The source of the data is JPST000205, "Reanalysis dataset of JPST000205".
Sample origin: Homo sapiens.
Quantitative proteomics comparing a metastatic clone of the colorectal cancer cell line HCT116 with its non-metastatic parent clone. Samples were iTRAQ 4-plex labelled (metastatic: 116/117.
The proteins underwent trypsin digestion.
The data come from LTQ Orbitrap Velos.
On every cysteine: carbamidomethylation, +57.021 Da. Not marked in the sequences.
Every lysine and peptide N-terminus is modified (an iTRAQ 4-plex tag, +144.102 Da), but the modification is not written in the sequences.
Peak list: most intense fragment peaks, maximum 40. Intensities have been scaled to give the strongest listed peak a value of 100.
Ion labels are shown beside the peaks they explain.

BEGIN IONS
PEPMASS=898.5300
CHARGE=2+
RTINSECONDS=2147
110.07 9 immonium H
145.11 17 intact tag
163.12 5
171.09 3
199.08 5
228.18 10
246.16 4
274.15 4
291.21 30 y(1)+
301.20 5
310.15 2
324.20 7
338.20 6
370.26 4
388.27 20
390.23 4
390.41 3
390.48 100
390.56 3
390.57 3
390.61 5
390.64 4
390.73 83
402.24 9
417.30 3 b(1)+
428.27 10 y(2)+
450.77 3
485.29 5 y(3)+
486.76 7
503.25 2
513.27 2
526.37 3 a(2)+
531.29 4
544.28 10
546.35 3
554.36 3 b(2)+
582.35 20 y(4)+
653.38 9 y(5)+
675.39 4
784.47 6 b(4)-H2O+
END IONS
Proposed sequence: KHFTILDAPGHK, near certain
Modified residues: only the fixed ones; Theoretical neutral mass: 1795.0470 Da; Mass error: -0.9 ppm; Bonds covered: 7 of 11; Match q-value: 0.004; Neutral mass: 1795.045 Da; Order not fixed by the main ion series: F3-D7